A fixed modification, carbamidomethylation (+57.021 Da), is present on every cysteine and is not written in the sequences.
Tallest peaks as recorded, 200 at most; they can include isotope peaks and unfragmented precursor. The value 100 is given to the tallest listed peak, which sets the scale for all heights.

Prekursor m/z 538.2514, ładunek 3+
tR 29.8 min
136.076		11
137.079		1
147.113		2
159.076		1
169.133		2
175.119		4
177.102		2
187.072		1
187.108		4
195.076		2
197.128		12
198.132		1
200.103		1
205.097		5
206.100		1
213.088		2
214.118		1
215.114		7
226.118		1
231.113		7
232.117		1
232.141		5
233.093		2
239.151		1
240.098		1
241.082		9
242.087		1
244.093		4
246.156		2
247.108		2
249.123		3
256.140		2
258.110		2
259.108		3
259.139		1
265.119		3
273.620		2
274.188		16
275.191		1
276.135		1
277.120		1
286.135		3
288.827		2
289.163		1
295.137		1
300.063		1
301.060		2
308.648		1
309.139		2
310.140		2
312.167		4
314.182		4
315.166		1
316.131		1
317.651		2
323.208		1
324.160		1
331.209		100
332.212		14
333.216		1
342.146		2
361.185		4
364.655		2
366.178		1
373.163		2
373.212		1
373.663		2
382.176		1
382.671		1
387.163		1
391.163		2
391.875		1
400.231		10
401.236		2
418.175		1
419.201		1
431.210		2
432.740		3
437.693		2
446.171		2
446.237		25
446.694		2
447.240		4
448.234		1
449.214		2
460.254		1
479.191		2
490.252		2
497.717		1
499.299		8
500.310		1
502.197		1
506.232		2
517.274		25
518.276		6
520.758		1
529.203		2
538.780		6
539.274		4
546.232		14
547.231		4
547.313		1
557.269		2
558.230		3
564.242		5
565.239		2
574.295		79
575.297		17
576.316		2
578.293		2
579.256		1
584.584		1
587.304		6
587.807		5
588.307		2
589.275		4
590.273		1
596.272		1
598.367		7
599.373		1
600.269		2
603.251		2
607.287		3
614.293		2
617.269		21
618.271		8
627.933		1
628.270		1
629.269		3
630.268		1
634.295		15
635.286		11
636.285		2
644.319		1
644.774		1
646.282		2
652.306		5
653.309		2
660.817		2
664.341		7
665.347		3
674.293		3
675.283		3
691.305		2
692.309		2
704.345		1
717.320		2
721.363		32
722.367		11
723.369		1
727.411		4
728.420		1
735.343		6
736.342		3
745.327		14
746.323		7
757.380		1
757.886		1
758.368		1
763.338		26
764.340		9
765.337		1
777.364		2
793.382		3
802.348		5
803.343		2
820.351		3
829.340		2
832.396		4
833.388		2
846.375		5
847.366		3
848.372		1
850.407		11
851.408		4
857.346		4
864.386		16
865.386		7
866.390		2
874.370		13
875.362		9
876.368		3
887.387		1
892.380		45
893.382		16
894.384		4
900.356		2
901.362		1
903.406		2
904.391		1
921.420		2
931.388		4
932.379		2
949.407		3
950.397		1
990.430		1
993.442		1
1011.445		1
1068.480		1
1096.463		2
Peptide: unknown
Measured neutral mass: 1611.732 Da

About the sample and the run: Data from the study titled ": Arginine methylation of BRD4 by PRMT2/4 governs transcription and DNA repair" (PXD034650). The sample was taken from Homo sapiens. Conditions of this sample: strain: HEK293T; material: Myc-BRD4 immunoprecipitate gel band; genotype: overexpression of Myc-BRD4. Digestion: trypsin. Peptides were fragmented with HCD and the spectra were recorded on Orbitrap Fusion Lumos.